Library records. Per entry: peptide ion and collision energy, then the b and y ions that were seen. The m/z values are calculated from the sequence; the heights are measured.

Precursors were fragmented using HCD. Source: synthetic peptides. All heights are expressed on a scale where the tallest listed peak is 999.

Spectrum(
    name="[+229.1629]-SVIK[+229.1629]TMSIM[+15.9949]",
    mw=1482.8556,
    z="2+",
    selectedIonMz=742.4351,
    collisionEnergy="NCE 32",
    peaks=[
    (1318.817, 20, "b8"),
    (1205.733, 50, "b7"),
    (1167.668, 20, "y8"),
    (1118.701, 40, "b6"),
    (1068.599, 40, "y7"),
    (987.660, 40, "b5"),
    (955.515, 40, "y6"),
    (886.613, 50, "b4"),
    (659.912, 719, "b8 2+"),
    (603.370, 999, "b7 2+"),
    (559.854, 400, "b6 2+"),
    (529.355, 110, "b3"),
    (494.334, 170, "b5 2+"),
    (443.810, 120, "b4 2+"),
    (416.271, 130, "b2"),
    (366.169, 10, "y3"),
    (317.202, 120, "b1"),
    (279.137, 30, "y2"),
    (166.053, 90, "y1")
]
)

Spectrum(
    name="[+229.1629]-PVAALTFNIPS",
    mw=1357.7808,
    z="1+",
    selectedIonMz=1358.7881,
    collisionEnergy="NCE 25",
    peaks=[
    (1156.693, 999, "b9"),
    (1043.609, 470, "b8"),
    (929.566, 100, "b7"),
    (782.497, 170, "b6"),
    (681.450, 180, "b5"),
    (568.366, 80, "b4"),
    (497.328, 60, "b3"),
    (426.291, 40, "b2")
]
)

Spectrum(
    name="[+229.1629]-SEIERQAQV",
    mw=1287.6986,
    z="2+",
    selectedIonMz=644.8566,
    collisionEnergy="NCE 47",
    peaks=[
    (972.511, 40, "y8"),
    (844.473, 140, "b5"),
    (843.468, 80, "y7"),
    (730.384, 30, "y6"),
    (688.371, 440, "b4"),
    (601.342, 150, "y5"),
    (586.317, 30, "b8 2+"),
    (559.329, 619, "b3"),
    (522.288, 30, "b7 2+"),
    (486.769, 60, "b6 2+"),
    (446.245, 999, "b2"),
    (445.241, 60, "y4"),
    (422.740, 260, "b5 2+"),
    (317.202, 220, "b1"),
    (246.145, 30, "y2"),
    (118.086, 40, "y1")
]
)

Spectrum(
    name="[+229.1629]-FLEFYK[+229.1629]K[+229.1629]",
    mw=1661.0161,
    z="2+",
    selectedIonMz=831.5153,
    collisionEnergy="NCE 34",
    peaks=[
    (1286.755, 240, "b6"),
    (1285.792, 350, "y6"),
    (1172.708, 330, "y5"),
    (1043.665, 370, "y4"),
    (929.497, 210, "b5"),
    (896.597, 350, "y3"),
    (766.434, 350, "b4"),
    (733.534, 390, "y2"),
    (643.881, 320, "b6 2+"),
    (643.400, 260, "y6 2+"),
    (619.365, 749, "b3"),
    (586.858, 160, "y5 2+"),
    (522.336, 330, "y4 2+"),
    (490.323, 490, "b2"),
    (377.239, 999, "b1"),
    (376.276, 579, "y1")
]
)

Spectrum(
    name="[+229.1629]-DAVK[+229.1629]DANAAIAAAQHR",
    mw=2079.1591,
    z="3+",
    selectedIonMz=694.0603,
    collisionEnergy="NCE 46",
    peaks=[
    (1208.613, 50, "y12"),
    (1093.586, 190, "y11"),
    (1022.549, 50, "y10"),
    (987.588, 40, "b5"),
    (953.531, 30, "b15 2+"),
    (908.506, 70, "y9"),
    (868.492, 20, "y15 2+"),
    (837.469, 110, "y8"),
    (785.454, 30, "b12 2+"),
    (783.439, 30, "y13 2+"),
    (766.432, 120, "y7"),
    (749.935, 60, "b11 2+"),
    (714.417, 170, "b10 2+"),
    (657.875, 509, "b9 2+"),
    (653.348, 220, "y6"),
    (622.356, 410, "b8 2+"),
    (586.837, 579, "b7 2+"),
    (582.311, 100, "y5"),
    (529.816, 100, "b6 2+"),
    (515.303, 320, "b3"),
    (511.274, 90, "y4"),
    (494.297, 579, "b5 2+"),
    (440.236, 70, "y3"),
    (436.784, 50, "b4 2+"),
    (416.234, 669, "b2"),
    (345.197, 819, "b1"),
    (312.178, 190, "y2"),
    (175.119, 999, "y1")
]
)

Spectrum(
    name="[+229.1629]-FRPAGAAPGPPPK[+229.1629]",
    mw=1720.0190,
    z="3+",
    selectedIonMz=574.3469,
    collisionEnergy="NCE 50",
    peaks=[
    (1054.599, 90, "b9"),
    (997.578, 60, "b8"),
    (900.525, 110, "b7"),
    (829.488, 140, "b6"),
    (758.451, 100, "b5"),
    (724.456, 30, "y5"),
    (701.430, 20, "b4"),
    (667.434, 40, "y4"),
    (570.381, 320, "y3"),
    (533.340, 100, "b2"),
    (527.803, 70, "b9 2+"),
    (473.328, 999, "y2"),
    (450.766, 90, "b7 2+"),
    (415.248, 120, "b6 2+"),
    (379.729, 70, "b5 2+"),
    (377.239, 120, "b1"),
    (376.276, 789, "y1"),
    (334.221, 20, "y4 2+"),
    (285.694, 130, "y3 2+"),
    (267.173, 20, "b2 2+"),
    (237.168, 100, "y2 2+")
]
)

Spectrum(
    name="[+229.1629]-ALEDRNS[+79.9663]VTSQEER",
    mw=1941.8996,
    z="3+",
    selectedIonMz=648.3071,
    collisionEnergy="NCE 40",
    peaks=[
    (848.411, 190, "y7"),
    (749.342, 370, "y6"),
    (658.361, 360, "b4"),
    (561.263, 60, "y4"),
    (543.334, 330, "b3"),
    (464.756, 160, "b6 2+"),
    (433.204, 60, "y3"),
    (414.291, 220, "b2"),
    (407.735, 250, "b5 2+"),
    (304.162, 739, "y2"),
    (301.207, 220, "b1"),
    (175.119, 999, "y1")
]
)

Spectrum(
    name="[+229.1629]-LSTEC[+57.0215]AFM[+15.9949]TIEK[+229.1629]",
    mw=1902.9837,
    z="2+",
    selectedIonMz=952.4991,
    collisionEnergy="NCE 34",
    peaks=[
    (1561.744, 20, "y11"),
    (1528.723, 30, "b11"),
    (1399.680, 30, "b10"),
    (1286.596, 30, "b9"),
    (1244.622, 30, "y8"),
    (1185.548, 40, "b8"),
    (1084.591, 20, "y7"),
    (1038.513, 310, "b7"),
    (1013.554, 70, "y6"),
    (891.444, 410, "b6"),
    (866.485, 70, "y5"),
    (820.407, 300, "b5"),
    (719.450, 350, "y4"),
    (660.377, 450, "b4"),
    (618.402, 400, "y3"),
    (531.334, 250, "b3"),
    (505.318, 589, "y2"),
    (430.286, 430, "b2"),
    (376.276, 999, "y1"),
    (343.254, 839, "b1")
]
)

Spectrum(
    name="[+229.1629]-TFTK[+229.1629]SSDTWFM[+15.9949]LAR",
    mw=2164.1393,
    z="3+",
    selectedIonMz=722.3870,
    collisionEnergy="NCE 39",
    peaks=[
    (940.471, 70, "y7"),
    (903.960, 30, "b11 2+"),
    (830.443, 230, "b10 2+"),
    (756.909, 410, "b9 2+"),
    (663.869, 529, "b8 2+"),
    (613.345, 999, "b7 2+"),
    (579.334, 70, "b3"),
    (555.832, 70, "b6 2+"),
    (512.316, 100, "b5 2+"),
    (478.286, 120, "b2"),
    (468.800, 120, "b4 2+"),
    (359.240, 110, "y3"),
    (331.218, 260, "b1"),
    (246.156, 100, "y2"),
    (175.119, 639, "y1")
]
)

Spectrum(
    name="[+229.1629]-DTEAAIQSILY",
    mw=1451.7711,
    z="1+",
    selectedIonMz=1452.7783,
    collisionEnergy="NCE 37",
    peaks=[
    (1158.620, 10, "b9"),
    (1045.536, 130, "b8"),
    (958.504, 250, "b7"),
    (830.446, 340, "b6"),
    (717.362, 999, "b5"),
    (646.325, 709, "b4"),
    (575.287, 480, "b3"),
    (446.245, 80, "b2"),
    (345.197, 120, "b1")
]
)

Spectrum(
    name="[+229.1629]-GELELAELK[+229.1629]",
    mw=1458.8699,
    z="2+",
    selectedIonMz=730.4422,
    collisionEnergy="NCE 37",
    peaks=[
    (1173.693, 30, "y8"),
    (1084.609, 180, "b8"),
    (1044.650, 150, "y7"),
    (971.525, 619, "b7"),
    (931.566, 180, "y6"),
    (842.482, 500, "b6"),
    (802.524, 290, "y5"),
    (771.445, 529, "b5"),
    (689.440, 380, "y4"),
    (658.361, 999, "b4"),
    (618.402, 270, "y3"),
    (529.318, 320, "b3"),
    (489.360, 490, "y2"),
    (416.234, 639, "b2"),
    (376.276, 539, "y1"),
    (287.192, 160, "b1")
]
)

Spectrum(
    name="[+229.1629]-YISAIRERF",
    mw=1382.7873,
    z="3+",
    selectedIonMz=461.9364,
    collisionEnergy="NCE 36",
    peaks=[
    (991.568, 40, "y8"),
    (878.484, 90, "y7"),
    (791.452, 30, "y6"),
    (777.471, 90, "b5"),
    (664.387, 659, "b4"),
    (609.861, 30, "b8 2+"),
    (607.331, 40, "y4"),
    (593.350, 919, "b3"),
    (531.811, 220, "b7 2+"),
    (506.318, 809, "b2"),
    (496.288, 200, "y8 2+"),
    (467.290, 130, "b6 2+"),
    (451.230, 270, "y3"),
    (439.746, 60, "y7 2+"),
    (396.230, 30, "y6 2+"),
    (393.234, 999, "b1"),
    (360.711, 20, "y5 2+"),
    (322.187, 210, "y2"),
    (226.119, 30, "y3 2+"),
    (166.086, 70, "y1")
]
)

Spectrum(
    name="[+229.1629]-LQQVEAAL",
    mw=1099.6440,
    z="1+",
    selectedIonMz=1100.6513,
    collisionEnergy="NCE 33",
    peaks=[
    (969.557, 450, "b7"),
    (898.520, 659, "b6"),
    (827.482, 999, "b5"),
    (758.404, 10, "y7"),
    (698.440, 649, "b4"),
    (599.371, 999, "b3"),
    (471.313, 599, "b2"),
    (343.254, 400, "b1"),
    (274.176, 10, "y3")
]
)

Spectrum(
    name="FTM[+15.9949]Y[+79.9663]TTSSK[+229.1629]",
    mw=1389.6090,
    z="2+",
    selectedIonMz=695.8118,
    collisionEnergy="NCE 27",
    peaks=[
    (1142.500, 70, "y7"),
    (995.465, 430, "y6"),
    (928.316, 30, "b7"),
    (841.284, 50, "b6"),
    (752.435, 599, "y5"),
    (740.236, 100, "b5"),
    (651.387, 689, "y4"),
    (639.188, 290, "b4"),
    (622.278, 470, "y8 2+"),
    (571.754, 999, "y7 2+"),
    (550.340, 519, "y3"),
    (463.308, 430, "y2"),
    (396.159, 140, "b3"),
    (376.276, 280, "y1"),
    (249.123, 40, "b2")
]
)